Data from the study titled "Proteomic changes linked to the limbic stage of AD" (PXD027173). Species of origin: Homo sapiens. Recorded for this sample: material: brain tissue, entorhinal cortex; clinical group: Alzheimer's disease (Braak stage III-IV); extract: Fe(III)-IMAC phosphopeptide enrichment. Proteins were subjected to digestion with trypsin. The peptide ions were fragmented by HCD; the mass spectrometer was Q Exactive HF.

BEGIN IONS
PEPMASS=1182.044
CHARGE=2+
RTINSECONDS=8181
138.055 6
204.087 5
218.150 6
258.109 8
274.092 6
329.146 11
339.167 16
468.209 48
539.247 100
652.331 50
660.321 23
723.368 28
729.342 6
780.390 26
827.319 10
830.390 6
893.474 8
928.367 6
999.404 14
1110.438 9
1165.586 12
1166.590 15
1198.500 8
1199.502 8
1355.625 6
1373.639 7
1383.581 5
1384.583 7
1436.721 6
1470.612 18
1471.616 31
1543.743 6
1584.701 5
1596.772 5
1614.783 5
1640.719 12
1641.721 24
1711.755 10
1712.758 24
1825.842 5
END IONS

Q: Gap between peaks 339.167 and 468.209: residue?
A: The peaks are 129.042 apart, matching glutamate (E) with residue mass 129.043.

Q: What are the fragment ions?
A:
218.150 y2 +AK
660.321 y6
827.319 y7 +S(ph)
928.367 y8 +T
999.404 y9 +A
1198.500 y11 +AQ
1383.581 y13 +NA
1470.612 y14 +S
1640.719 y16 +GI
1711.755 y17 +A
339.167 b3 +(pyro)-QVQ
468.209 b4 +E
539.247 b5 +A
652.331 b6 +I
723.368 b7 +A
780.390 b8 +G
893.474 b9 +I
1165.586 b12 +SNA
729.342 y7-H3PO4
830.390 y8-H3PO4
1110.438 y10-NH3
258.109 int QE
329.146 int QEA
1166.590 b12 isotope
1199.502 y11 isotope
1384.583 y13 isotope
1471.616 y14 isotope

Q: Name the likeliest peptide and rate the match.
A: (pyro)-QVQEAIAGISNAAQATS(ph)PTDEAK
Match confidence: 99%
Next best: none

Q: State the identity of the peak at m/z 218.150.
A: The identity of the m/z 218.150 peak is y2: the last 2 residues (AK), charge 1+.